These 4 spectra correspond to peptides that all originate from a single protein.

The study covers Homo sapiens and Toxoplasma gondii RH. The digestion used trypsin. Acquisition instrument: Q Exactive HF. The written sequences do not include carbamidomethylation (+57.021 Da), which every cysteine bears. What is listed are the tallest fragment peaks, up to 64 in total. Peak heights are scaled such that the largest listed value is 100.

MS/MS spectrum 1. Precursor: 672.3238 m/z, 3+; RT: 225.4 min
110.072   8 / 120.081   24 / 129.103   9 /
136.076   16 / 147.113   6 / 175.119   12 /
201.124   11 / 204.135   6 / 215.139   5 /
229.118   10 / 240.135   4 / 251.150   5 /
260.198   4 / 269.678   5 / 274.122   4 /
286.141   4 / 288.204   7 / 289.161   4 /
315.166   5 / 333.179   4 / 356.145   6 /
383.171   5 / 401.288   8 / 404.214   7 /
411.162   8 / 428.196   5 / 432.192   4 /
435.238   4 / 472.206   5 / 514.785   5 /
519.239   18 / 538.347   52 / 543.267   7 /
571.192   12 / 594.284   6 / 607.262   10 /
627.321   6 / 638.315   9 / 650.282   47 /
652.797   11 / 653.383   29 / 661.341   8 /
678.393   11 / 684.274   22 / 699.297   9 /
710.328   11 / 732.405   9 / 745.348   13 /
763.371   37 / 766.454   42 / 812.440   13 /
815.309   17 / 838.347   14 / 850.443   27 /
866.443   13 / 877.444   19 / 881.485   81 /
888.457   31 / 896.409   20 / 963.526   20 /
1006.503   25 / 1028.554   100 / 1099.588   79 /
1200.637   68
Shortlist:
- SGHECLMTAFDLDHILR (confident, 99%)
Interpreted peaks: y1 = 175.119, y2 = 288.204, y3 = 401.288, y4 = 538.347, y4^2+ = 269.678, y5 = 653.383, y6 = 766.454, y7 = 881.485, y8 = 1028.554, y8^2+ = 514.785, y9 = 1099.588, y10 = 1200.637, b4 = 411.162, b5 = 571.192, b6 = 684.274, b7 = 815.309, a4 = 383.171, int DL-CO = 201.124, int DL = 229.118, int HI = 251.150, int CL = 274.122, H immonium = 110.072, F immonium = 120.081

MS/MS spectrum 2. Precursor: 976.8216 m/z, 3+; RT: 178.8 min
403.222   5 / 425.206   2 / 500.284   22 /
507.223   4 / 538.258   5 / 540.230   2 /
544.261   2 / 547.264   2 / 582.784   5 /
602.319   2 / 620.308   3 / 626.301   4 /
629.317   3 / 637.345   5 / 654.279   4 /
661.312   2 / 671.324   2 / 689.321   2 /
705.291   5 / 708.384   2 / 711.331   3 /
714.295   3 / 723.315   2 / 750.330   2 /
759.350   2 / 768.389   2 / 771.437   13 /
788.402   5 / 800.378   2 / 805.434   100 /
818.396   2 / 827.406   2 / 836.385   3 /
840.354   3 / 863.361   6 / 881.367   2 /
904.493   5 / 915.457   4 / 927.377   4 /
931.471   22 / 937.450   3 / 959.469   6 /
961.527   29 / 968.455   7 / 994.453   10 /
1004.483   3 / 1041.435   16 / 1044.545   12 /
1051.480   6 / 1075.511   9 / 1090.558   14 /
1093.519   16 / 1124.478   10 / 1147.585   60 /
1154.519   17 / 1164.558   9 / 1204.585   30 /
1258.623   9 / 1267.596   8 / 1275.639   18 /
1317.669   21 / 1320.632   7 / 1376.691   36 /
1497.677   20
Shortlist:
- LPFFDESGTVASSTLTQGEGVPAHPVER (confident, 98%)
Interpreted peaks: y4 = 500.284, y5 = 637.345, y6 = 708.384, y7 = 805.434, y8 = 904.493, y9 = 961.527, y10 = 1090.558, y11 = 1147.585, y12 = 1275.639, y13 = 1376.691, b5 = 620.308, b7 = 836.385, b9 = 994.453, b10 = 1093.519, b11 = 1164.558, y7-NH3 = 788.402, y12-NH3 = 1258.623, y12-H2O^2+ = 629.317, b10-H2O = 1075.511, b13-H2O = 1320.632, int STLT = 403.222, int PFFD = 507.223

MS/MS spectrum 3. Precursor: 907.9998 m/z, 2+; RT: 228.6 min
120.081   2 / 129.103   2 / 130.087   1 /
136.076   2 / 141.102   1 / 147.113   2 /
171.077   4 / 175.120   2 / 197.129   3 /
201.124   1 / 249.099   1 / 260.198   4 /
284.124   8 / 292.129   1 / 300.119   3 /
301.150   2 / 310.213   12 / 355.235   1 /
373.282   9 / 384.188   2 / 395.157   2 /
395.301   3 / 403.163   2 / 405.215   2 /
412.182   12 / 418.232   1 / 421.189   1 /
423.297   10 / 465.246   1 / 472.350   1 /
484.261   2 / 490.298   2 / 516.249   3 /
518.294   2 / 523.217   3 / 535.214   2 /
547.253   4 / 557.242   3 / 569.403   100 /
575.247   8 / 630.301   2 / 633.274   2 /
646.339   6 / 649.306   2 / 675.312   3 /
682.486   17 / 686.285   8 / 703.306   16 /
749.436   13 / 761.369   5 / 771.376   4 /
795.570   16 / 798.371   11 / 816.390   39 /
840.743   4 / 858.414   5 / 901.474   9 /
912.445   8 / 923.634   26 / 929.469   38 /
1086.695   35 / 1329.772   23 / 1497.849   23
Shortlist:
- STEPADQYQLIPVLLK (confident, 99%)
Interpreted peaks: y1 = 147.113, y2 = 260.198, y3 = 373.282, y4 = 472.350, y5 = 569.403, y6 = 682.486, y7 = 795.570, y8 = 923.634, y9 = 1086.695, y11 = 1329.772, y13^2+ = 749.436, y1-H2O = 129.103, y1-NH3 = 130.087, b2-H2O = 171.077, b3-H2O = 300.119, int PV = 197.129, int PAD = 284.124, int QY = 292.129, int IPV = 310.213, int QLI = 355.235, int YQL = 405.215, int PADQ = 412.182, int LIPV = 423.297, int DQYQ = 535.214, int PADQY = 575.247, int PADQYQ = 703.306, Y immonium = 136.076

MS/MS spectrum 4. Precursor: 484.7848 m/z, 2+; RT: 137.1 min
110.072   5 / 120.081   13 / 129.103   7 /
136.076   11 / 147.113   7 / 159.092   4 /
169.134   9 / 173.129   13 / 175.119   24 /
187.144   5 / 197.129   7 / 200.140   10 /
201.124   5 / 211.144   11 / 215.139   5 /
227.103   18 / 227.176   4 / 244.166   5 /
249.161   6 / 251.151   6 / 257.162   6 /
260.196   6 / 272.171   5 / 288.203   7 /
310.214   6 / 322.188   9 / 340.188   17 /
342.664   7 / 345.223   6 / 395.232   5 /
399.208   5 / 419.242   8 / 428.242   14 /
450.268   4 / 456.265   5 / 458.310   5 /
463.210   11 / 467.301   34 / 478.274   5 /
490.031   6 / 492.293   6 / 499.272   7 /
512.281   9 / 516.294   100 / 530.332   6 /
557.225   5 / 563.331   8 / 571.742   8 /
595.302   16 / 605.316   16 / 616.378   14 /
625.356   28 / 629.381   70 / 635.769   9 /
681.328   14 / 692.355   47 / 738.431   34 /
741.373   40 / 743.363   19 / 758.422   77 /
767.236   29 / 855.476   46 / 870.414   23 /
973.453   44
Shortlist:
- LPELPPFR (confident, 99%)
Interpreted peaks: y1 = 175.119, y2 = 322.188, y3 = 419.242, y4 = 516.294, y5 = 629.381, y6 = 758.422, y7 = 855.476, y7^2+ = 428.242, b2 = 211.144, b3 = 340.188, y4-NH3 = 499.272, F immonium = 120.081

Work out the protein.
Uncharacterized protein (BN1205_001400, B6KHM9, Toxoplasma gondii).